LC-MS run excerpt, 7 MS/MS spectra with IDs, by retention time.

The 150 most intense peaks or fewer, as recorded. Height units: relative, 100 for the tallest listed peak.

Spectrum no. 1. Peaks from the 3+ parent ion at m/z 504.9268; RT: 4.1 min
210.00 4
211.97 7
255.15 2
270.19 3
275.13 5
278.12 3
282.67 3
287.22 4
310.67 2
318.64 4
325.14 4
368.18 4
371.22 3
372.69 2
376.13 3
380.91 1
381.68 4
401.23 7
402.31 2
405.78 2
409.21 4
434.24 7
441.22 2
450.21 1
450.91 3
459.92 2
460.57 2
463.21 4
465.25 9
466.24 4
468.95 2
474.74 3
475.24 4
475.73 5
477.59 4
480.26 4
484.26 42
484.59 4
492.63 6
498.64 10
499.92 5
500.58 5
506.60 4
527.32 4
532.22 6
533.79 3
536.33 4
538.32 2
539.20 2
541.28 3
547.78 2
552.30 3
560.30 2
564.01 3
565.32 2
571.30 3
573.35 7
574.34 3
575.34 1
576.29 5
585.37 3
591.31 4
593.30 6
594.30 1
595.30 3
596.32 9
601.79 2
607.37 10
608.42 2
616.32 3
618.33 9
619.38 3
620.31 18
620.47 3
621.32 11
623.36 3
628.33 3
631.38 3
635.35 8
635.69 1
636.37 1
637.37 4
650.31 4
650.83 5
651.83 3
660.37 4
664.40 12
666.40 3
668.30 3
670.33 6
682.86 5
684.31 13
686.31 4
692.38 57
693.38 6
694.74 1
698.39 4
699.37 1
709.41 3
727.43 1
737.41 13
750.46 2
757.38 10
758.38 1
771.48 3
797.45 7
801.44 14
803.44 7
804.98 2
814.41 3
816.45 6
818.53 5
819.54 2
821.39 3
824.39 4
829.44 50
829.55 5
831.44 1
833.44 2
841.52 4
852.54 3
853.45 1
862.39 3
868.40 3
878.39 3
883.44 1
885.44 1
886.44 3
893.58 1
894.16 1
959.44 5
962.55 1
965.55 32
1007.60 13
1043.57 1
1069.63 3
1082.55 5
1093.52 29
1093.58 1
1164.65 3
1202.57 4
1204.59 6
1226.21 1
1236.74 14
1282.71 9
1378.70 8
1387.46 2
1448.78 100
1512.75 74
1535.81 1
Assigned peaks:
1512.75 precursor
692.38 b_8
829.44 b_9
801.44 a_9
684.31 y_5
465.25 b_5
618.33 b_7-NH3
635.35 b_7
693.38 b_8 isotope
475.24 b_10-NH3++
650.31 y_12++
1202.57 y_11
474.74 b_10-H2O++
282.67 b_6++
821.39 y_6
878.39 y_7
547.78 b_11++
601.79 y_11++
885.44 y_8-CH4SO
Suggested sequence: GRPGPVAGHHQM[+15.9949]PR (90%)
Elemental formula: C63H101N25O17S; Error: +3.8 ppm; Bond coverage: 8 of 13; From protein: Protein transport protein Sec31A (SEC31A, O94979); Species: Homo sapiens

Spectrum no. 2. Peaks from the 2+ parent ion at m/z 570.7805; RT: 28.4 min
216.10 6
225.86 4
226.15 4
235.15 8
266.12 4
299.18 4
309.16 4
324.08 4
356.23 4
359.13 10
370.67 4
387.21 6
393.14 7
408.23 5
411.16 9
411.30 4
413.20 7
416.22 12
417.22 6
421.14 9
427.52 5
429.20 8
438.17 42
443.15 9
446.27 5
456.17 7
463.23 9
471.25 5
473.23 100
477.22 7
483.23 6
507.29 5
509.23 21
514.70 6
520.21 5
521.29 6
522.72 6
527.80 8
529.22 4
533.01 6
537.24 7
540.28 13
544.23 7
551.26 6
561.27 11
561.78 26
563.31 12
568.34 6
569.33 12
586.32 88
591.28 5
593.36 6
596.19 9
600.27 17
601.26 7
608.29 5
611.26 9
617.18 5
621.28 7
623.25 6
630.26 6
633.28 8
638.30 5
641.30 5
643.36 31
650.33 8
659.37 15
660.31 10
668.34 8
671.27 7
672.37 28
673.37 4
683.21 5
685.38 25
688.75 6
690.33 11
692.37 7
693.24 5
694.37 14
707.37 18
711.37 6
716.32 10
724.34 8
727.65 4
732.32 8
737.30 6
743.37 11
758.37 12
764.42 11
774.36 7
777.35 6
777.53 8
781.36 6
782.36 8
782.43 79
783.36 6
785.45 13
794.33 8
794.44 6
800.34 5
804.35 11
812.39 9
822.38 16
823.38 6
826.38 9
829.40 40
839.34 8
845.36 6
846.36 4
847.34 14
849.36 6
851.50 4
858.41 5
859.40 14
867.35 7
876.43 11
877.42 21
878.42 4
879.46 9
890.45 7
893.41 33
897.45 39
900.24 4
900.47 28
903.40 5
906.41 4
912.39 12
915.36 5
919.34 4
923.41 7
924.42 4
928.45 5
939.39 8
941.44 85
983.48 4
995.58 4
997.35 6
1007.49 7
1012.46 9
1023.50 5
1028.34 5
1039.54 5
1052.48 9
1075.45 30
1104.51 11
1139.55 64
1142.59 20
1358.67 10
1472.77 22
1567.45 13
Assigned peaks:
473.23 y_5
586.32 y_6
782.43 y_8
438.17 b_4-H2O
897.45 y_9
561.78 precursor-H2O++
685.38 y_7
822.38 b_8
416.22 y_4
764.42 y_8-H2O
879.46 y_9-H2O
650.33 b_6-H2O
456.17 b_4
823.38 b_8 isotope
216.10 a_2
Suggested sequence: ENDPVLGPDGK (99%)
Elemental formula: C48H77N13O19; Error: +0.5 ppm; Bond coverage: 7 of 10; From protein: Serine protease inhibitor Kazal-type 5 (SPINK5, Q9NQ38); Species: Homo sapiens

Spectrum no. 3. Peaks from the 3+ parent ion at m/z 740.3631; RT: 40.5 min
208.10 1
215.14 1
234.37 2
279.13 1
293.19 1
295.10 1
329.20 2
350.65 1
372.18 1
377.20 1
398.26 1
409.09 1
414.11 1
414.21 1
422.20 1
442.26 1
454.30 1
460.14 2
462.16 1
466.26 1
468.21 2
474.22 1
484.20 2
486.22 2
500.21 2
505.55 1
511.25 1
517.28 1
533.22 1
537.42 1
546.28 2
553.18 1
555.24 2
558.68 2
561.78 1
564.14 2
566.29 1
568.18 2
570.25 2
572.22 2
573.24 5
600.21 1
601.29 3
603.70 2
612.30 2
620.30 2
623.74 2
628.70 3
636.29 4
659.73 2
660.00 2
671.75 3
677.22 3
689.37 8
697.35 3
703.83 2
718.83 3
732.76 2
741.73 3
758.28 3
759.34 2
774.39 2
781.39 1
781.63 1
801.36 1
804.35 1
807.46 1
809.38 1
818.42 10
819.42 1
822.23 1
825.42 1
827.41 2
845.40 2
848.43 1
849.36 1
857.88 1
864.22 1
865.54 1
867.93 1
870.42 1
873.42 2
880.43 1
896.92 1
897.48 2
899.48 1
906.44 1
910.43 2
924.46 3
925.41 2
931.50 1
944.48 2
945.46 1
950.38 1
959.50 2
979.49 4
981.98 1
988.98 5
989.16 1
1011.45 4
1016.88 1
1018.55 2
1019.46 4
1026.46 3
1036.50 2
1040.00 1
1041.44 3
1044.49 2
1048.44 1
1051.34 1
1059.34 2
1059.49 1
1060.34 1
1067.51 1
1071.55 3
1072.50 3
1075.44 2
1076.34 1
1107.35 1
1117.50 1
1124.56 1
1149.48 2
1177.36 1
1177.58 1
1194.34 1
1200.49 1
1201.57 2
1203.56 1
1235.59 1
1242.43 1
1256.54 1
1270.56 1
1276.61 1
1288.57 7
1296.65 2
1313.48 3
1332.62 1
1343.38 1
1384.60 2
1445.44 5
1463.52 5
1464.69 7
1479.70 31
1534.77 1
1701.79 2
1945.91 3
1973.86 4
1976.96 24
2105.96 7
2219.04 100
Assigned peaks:
1976.96 y_17
818.42 y_7
689.37 y_6
2105.96 y_18
1288.57 b_11
573.24 b_5
988.98 y_17++
636.29 b_11-NH3++
924.46 y_16++
601.29 b_10++
1072.50 b_9
486.22 b_4
468.21 b_4-H2O
1044.49 y_18-H2O++
1018.55 y_9
1201.57 b_10
555.24 b_5-H2O
931.50 y_8
1276.61 y_11
466.26 y_8++
1270.56 b_11-H2O
215.14 a_2
819.42 y_7 isotope
372.18 b_3
Suggested sequence: IEENSLKEEESIEGEKEVK (99%)
Elemental formula: C93H155N23O39; Error: -8.0 ppm; Bond coverage: 11 of 18; From protein: Chromodomain-helicase-DNA-binding protein 4 (CHD4, Q14839); Species: Homo sapiens

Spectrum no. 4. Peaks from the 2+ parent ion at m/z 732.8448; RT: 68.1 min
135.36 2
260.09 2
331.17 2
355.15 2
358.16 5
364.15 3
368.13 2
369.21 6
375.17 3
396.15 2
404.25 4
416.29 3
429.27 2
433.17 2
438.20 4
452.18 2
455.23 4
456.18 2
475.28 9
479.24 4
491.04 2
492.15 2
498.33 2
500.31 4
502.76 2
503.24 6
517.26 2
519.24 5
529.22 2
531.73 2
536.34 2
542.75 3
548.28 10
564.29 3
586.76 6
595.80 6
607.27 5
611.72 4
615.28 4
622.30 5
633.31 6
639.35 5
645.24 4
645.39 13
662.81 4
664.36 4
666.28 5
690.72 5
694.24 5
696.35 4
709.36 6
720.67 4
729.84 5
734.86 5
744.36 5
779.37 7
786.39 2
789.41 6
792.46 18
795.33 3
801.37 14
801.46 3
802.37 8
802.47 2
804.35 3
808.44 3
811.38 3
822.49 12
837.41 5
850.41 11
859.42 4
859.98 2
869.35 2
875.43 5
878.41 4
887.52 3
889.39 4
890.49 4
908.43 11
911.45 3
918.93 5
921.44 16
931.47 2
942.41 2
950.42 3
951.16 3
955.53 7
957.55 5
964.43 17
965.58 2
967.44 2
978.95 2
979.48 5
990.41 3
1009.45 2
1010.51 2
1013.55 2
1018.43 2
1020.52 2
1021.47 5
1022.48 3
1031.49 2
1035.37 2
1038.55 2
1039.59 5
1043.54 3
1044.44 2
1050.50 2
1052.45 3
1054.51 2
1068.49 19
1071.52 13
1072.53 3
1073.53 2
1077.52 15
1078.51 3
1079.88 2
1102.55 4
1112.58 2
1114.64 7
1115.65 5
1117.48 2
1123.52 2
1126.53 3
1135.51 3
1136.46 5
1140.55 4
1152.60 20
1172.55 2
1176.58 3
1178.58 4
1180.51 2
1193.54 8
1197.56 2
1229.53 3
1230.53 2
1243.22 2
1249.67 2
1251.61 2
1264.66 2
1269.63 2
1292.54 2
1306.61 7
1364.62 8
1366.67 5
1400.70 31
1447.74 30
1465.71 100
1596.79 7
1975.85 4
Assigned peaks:
792.46 y_8
645.39 y_7
475.28 y_5
955.53 y_9
1306.61 y_12
1102.55 y_10
404.25 y_4
990.41 b_9
492.15 b_5-H2O
Suggested sequence: TGGM[+15.9949]M[+15.9949]YFGLAGVTK (90%)
Elemental formula: C64H101N15O20S2; Error: -2.6 ppm; Bond coverage: 7 of 13; From protein: Disco-interacting protein 2 homolog B (DIP2B, Q9P265); Species: Homo sapiens

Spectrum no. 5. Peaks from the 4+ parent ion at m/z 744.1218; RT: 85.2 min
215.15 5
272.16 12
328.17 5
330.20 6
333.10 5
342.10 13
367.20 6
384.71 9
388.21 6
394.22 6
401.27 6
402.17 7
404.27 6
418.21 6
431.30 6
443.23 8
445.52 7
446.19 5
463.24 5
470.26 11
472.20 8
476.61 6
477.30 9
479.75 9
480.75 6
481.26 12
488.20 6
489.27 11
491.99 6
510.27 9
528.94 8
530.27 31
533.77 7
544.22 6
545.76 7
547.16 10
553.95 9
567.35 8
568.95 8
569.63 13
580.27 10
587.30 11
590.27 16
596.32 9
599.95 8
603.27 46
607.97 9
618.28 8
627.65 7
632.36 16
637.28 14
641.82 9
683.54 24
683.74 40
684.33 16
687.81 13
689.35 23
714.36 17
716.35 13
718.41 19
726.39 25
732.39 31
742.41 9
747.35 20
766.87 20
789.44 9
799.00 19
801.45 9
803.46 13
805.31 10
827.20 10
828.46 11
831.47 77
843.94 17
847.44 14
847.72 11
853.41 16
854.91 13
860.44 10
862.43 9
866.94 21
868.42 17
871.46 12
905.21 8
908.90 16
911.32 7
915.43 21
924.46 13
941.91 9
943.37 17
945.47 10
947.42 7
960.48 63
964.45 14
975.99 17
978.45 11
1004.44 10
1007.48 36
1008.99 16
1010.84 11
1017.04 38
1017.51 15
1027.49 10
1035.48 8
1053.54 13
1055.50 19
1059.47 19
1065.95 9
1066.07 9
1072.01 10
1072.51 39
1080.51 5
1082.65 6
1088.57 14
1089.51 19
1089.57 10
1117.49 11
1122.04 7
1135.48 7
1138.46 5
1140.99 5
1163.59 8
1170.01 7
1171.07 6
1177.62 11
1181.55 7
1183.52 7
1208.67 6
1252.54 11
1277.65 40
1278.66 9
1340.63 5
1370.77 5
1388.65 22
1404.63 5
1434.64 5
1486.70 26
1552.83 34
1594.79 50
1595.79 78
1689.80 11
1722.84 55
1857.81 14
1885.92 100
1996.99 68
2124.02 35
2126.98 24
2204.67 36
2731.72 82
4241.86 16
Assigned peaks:
1885.92 y_16
1595.79 y_14 isotope
831.47 b_8
1996.99 y_17-NH3
960.48 b_9
1722.84 y_15
1594.79 y_14
1277.65 y_11
1007.48 y_17++
732.39 b_7
2126.98 b_19
1055.50 b_19-NH3++
718.41 y_6
714.36 b_7-H2O
853.41 y_15-NH3++
847.44 y_7
1088.57 b_10
803.46 a_8
1072.01 y_18++
1089.57 b_10 isotope
1278.66 y_11 isotope
479.75 y_8-H2O++
1340.63 b_24-H2O++
Suggested sequence: LKTSTSNVEQYQAM[+15.9949]VTSLEESLNKEK (90%)
Elemental formula: C125H209N33O48S; Error: -2.3 ppm; Bond coverage: 9 of 25; From protein: Nucleoprotein TPR (TPR, P12270); Species: Homo sapiens

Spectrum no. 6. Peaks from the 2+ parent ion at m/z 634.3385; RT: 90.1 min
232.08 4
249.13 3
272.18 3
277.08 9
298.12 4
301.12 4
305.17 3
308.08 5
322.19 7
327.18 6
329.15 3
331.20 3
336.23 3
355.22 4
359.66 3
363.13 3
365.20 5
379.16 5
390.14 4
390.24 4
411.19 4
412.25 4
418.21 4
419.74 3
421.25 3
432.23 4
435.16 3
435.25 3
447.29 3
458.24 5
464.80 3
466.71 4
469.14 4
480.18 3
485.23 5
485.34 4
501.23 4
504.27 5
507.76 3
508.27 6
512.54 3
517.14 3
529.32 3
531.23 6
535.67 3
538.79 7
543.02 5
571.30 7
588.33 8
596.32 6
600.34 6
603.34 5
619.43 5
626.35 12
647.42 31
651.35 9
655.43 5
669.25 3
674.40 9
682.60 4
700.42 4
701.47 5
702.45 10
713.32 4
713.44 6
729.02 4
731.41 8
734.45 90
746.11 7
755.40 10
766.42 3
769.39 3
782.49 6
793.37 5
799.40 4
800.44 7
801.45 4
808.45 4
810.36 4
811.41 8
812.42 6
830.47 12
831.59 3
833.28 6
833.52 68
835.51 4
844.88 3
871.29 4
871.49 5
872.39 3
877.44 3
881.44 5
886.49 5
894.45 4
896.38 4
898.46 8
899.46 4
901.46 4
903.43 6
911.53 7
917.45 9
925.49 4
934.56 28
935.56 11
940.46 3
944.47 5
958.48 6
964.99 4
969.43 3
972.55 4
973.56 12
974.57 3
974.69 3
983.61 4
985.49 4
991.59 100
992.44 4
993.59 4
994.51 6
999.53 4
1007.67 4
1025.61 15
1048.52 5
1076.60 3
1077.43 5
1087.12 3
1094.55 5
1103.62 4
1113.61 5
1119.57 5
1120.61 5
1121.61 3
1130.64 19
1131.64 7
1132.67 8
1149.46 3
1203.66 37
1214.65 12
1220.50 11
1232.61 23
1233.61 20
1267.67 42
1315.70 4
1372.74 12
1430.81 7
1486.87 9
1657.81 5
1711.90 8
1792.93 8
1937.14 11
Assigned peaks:
991.59 y_9
734.45 y_6
833.52 y_7
1267.67 precursor
647.42 y_5
934.56 y_8
935.56 y_8 isotope
277.08 b_2
322.19 y_2
1103.62 y_10-NH3
421.25 y_3
974.57 y_9-NH3
Suggested sequence: M[+15.9949]EGTVSLLVFR (99%)
Elemental formula: C56H94N14O17S; Error: -1.4 ppm; Bond coverage: 7 of 10; From protein: Partitioning defective 3 homolog (PARD3, Q8TEW0); Species: Homo sapiens

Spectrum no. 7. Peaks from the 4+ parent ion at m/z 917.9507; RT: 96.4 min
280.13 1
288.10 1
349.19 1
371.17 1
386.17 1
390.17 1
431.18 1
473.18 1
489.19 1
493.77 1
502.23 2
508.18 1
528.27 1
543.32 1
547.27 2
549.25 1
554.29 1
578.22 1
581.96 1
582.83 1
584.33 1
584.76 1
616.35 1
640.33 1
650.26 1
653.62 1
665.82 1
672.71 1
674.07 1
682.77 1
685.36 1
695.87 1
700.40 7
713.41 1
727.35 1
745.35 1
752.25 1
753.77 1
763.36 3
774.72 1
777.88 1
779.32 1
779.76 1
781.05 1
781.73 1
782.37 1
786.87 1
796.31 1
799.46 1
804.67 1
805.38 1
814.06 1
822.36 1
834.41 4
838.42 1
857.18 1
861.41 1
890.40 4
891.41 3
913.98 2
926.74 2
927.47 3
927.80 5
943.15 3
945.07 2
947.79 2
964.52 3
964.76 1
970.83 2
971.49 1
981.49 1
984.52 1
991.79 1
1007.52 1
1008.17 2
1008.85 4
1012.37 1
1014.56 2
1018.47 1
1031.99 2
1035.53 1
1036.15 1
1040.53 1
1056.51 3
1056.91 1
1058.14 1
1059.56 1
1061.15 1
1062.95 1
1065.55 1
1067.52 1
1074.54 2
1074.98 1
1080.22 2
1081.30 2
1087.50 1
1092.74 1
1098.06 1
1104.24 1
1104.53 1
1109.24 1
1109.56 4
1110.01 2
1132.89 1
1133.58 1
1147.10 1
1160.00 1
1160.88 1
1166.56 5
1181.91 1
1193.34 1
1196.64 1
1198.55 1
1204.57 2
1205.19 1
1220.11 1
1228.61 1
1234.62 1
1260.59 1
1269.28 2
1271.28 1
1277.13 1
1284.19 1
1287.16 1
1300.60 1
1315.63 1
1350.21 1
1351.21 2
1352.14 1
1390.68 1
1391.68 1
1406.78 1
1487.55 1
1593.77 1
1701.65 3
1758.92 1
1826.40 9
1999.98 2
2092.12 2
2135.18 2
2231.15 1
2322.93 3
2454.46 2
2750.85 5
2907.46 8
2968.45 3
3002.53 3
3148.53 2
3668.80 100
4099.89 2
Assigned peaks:
3668.80 precursor
2907.46 y_25
700.40 y_6
834.41 y_14++
890.40 b_10
891.41 b_10 isotope
3002.53 y_26-H2O
1080.22 y_28+++
502.23 b_7
1999.98 y_17
1132.89 y_30+++
582.83 y_10++
799.46 y_7
1228.61 y_21++
431.18 b_6
1007.52 y_26+++
781.05 y_20+++
1220.11 y_21-NH3++
1109.24 y_29+++
Suggested sequence: AGGSASAM[+15.9949]LQPLLDNQVGFKNM[+15.9949]QNVEHVPLSLDR (90%)
Elemental formula: C156H254N46O52S2; Error: -9.5 ppm; Bond coverage: 14 of 33; From protein: Proteasome subunit beta type-1 (PSMB1, P20618); Species: Homo sapiens

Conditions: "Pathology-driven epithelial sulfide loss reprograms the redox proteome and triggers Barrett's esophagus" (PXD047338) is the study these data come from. Origin (species): Homo sapiens. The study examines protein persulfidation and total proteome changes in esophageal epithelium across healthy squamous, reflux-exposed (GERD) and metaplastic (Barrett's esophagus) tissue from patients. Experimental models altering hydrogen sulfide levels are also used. The sample: material: esophageal biopsy. Protease used: trypsin. MS/MS acquired on timsTOF Pro 2.